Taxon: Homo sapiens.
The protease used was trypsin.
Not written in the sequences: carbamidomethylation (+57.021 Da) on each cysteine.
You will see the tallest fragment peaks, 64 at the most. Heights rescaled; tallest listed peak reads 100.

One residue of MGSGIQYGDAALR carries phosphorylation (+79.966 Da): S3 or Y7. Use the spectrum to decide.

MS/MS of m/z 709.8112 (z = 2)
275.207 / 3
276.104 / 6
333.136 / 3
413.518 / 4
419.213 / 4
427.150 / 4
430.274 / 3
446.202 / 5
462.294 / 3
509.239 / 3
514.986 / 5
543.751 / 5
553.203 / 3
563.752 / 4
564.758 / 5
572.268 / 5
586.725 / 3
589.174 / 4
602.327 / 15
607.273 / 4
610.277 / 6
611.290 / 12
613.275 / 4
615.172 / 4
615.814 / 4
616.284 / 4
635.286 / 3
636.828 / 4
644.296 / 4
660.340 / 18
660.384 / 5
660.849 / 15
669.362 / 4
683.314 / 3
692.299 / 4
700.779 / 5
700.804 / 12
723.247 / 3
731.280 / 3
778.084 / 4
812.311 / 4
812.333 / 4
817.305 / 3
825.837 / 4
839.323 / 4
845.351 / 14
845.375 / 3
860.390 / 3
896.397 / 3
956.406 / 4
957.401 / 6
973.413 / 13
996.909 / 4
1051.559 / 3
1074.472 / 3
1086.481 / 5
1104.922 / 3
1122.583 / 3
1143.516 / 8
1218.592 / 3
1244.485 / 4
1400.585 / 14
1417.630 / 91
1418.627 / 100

The modification lies on Y7, hence MGSGIQY[Phospho]GDAALR. Fits Y7, not S3: y7 at 845.351, y8 at 973.413 and y10 at 1143.516.

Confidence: almost certain
Peak labels:
b3	276.104
y4	430.274
b5	446.202
y9²⁺	543.751
y10-NH3²⁺	563.752
y10²⁺	572.268
y6	602.327
y11-NH3²⁺	607.273
y12-H2O²⁺	635.286
y12²⁺	644.296
prec-H2O²⁺	700.804
b7	817.305
y7	845.351
y8-NH3	956.406
y8	973.413
y9	1086.481
y10	1143.516
b12	1244.485